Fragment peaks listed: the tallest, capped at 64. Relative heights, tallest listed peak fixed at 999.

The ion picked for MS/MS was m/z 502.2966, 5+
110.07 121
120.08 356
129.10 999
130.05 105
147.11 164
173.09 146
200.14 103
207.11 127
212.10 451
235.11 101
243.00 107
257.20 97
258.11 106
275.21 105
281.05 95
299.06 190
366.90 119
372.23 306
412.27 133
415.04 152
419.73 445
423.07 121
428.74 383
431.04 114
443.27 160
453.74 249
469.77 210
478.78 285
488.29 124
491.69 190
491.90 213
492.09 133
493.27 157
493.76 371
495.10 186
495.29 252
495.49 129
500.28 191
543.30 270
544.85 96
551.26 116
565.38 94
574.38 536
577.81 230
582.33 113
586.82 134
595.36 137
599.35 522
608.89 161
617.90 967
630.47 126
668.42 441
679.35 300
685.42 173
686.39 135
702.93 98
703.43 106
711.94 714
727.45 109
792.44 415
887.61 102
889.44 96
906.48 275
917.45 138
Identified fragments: 120.08 is immonium F, 129.10 is y1-H2O+, 147.11 is y1+, 173.09 is internal AT, 200.14 is b2+, 207.11 is internal SF-CO, 235.11 is internal SF, 257.20 is y2-H2O+, 275.21 is y2+, 372.23 is b4+, 412.27 is y10+++, 443.27 is b5+, 469.77 is b10-H2O++, 478.78 is b10++, 500.28 is b6+, 543.30 is b11++, 574.38 is y9++, 577.81 is b12-H2O++, 582.33 is b7-NH3+, 586.82 is b12++, 599.35 is b7+, 608.89 is y10-H2O++, 617.90 is y10++, 630.47 is y5+, 668.42 is y11++, 702.93 is y12-H2O++, 703.43 is y12-H2O++ M+1, 711.94 is y12++, 887.61 is y7+
Putative peptide: KATAAGVKQTESTSFLEKKVKKK (99%)
Modified residues: none
Explained intensity: 55%
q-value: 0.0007
Order not fixed by the main ion series: K1-A2, T3-A4, K8-T10, F15-L16, E17-K18, K19-K21

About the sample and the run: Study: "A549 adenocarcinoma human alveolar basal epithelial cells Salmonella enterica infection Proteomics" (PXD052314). Organisms in this study: Escherichia coli and Homo sapiens. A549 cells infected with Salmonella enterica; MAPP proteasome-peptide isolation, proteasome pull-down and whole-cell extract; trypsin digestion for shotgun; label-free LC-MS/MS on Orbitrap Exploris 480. Sample details: strain: A549; material: cells. Digestion enzyme: none used. Data were collected with HCD fragmentation on Orbitrap Exploris 480.